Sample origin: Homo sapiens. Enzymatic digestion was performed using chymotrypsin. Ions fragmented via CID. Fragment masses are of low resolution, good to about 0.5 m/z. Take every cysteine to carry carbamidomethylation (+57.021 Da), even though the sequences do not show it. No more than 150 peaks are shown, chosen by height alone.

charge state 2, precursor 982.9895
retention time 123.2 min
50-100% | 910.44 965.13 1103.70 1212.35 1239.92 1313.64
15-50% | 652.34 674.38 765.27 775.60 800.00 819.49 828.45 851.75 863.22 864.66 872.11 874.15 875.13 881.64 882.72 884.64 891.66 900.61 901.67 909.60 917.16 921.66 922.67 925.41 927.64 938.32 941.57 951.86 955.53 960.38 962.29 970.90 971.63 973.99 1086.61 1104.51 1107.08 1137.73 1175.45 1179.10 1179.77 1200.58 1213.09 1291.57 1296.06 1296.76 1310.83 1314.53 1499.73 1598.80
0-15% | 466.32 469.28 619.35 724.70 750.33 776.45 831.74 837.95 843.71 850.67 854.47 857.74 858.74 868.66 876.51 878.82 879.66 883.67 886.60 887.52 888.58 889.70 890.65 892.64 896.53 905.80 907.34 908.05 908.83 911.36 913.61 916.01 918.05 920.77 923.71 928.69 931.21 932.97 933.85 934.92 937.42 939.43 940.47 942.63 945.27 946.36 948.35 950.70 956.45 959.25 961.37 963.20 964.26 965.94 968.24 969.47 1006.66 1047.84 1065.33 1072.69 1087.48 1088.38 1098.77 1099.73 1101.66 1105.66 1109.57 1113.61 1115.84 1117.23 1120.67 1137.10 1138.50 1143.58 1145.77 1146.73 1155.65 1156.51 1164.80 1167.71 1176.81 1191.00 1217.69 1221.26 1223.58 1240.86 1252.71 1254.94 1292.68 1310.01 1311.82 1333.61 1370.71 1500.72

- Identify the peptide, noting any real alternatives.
  FDGVRVPSENVLGEVGSGF
Confidence: confident, 99%

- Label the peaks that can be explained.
  y7 652.34
b6 674.38
y8 765.27
b15++ 800.00
b17++ 872.11
b9-H2O 969.47
parent-H2O++ 973.99
b11 1200.58
y13 1291.57
y13 13C 1292.68
b12 1313.64
b12 13C 1314.53
b13 1370.71
b14 1499.73
b14 13C 1500.72
b15 1598.80

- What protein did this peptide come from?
  Very long-chain specific acyl-CoA dehydrogenase, mitochondrial (ACADVL, P49748), residues 312 to 330.

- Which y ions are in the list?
  y7, y8 and y13.